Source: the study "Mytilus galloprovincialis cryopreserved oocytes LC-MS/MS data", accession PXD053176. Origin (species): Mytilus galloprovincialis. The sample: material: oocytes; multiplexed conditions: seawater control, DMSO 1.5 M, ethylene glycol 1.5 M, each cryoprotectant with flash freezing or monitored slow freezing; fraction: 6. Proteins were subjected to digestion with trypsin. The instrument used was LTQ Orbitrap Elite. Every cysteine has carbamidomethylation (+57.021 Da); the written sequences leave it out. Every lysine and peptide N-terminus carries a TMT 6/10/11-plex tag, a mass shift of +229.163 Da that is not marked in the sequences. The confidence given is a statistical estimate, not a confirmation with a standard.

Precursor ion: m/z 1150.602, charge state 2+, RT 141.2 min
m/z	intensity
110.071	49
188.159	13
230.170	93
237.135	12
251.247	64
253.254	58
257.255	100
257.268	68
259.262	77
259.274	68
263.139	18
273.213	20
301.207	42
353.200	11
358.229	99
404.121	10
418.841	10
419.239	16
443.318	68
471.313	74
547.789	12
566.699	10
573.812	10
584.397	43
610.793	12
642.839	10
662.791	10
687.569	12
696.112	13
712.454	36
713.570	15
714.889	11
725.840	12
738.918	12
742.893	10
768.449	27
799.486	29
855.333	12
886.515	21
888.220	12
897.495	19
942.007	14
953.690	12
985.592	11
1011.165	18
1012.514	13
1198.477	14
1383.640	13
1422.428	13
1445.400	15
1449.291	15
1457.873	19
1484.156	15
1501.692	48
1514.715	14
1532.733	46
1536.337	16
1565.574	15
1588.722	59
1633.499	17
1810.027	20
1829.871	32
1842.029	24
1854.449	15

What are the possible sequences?
AGILQSSVCEEEHVLRPF
Estimated confidence: 0.99
Alternative assignments: n/a

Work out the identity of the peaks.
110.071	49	H immonium
188.159	13	unknown
230.170	93	tag ion
237.135	12	int HV
251.247	64	unknown
253.254	58	unknown
257.255	100	unknown
257.268	68	unknown
259.262	77	unknown
259.274	68	unknown
263.139	18	y2+
273.213	20	a1+
301.207	42	b1+
353.200	11	unknown
358.229	99	b2+
404.121	10	unknown
418.841	10	unknown
419.239	16	y3+
443.318	68	a3+
471.313	74	b3+
547.789	12	unknown
566.699	10	unknown
573.812	10	unknown
584.397	43	b4+
610.793	12	unknown
642.839	10	unknown
662.791	10	unknown
687.569	12	unknown
696.112	13	unknown
712.454	36	b5+
713.570	15	unknown
714.889	11	unknown
725.840	12	unknown
738.918	12	unknown
742.893	10	unknown
768.449	27	y6+
799.486	29	b6+
855.333	12	unknown
886.515	21	b7+
888.220	12	unknown
897.495	19	y7+
942.007	14	unknown
953.690	12	unknown
985.592	11	b8+
1011.165	18	unknown
1012.514	13	unknown
1198.477	14	unknown
1383.640	13	unknown
1422.428	13	unknown
1445.400	15	unknown
1449.291	15	unknown
1457.873	19	unknown
1484.156	15	unknown
1501.692	48	y12+
1514.715	14	b12-H2O+
1532.733	46	b12+
1536.337	16	unknown
1565.574	15	unknown
1588.722	59	y13+
1633.499	17	unknown
1810.027	20	unknown
1829.871	32	y15+
1842.029	24	unknown
1854.449	15	unknown

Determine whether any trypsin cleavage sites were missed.
Zero.

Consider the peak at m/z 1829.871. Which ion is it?
The peak at m/z 1829.871 is y15+: the last 15 residues (LQSSVCEEEHVLRPF), charge 1+.

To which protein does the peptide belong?
Vitellogenin domain-containing protein (MGAL_10B076141, A0A8B6HLJ4), residues 240 to 257.